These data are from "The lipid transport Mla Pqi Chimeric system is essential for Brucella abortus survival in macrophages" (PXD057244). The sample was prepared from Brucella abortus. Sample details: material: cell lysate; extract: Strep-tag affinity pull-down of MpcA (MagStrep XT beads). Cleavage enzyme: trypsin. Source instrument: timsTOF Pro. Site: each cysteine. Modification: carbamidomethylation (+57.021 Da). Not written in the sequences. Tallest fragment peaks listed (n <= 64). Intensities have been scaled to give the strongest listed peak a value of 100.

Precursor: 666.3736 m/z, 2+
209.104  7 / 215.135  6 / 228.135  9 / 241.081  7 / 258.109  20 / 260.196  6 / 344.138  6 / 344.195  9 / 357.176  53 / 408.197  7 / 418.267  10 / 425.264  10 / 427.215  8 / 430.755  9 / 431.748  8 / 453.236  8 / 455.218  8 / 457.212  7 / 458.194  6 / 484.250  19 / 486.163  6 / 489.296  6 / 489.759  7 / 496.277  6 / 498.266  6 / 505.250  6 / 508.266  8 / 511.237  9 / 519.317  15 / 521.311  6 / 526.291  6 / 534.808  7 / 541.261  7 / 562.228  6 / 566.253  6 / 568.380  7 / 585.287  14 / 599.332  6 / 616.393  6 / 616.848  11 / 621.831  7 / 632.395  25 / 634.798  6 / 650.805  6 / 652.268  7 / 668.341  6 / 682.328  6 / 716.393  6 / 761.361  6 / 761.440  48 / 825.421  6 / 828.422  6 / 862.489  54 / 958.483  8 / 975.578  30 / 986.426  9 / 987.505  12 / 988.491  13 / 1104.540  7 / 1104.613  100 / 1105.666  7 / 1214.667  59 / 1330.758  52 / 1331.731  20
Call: VQEITEITTGLK
Assignment confidence: secure, 99%
Not ruled out: none in contention
Elemental formula: C58H102N14O21; Error: -1.3 ppm; Share of listed intensity explained: 53%; Bond coverage: 9 of 11; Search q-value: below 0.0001; Protein: Replicative DNA helicase (dnaB, Q57ER7); Residues the ladder does not order: T9-G10, L11-K12
Labelled peaks: 228.135: b2 | 258.109: QE internal | 260.196: y2 | 357.176: b3 | 418.267: y4 | 431.748: y8^2+ | 453.236: b4-NH3 | 519.317: y5 | 616.848: y11^2+ | 632.395: y6 | 682.328: b6-H2O | 761.440: y7 | 862.489: y8 | 975.578: y9 | 1104.613: y10 | 1214.667: y11-H2O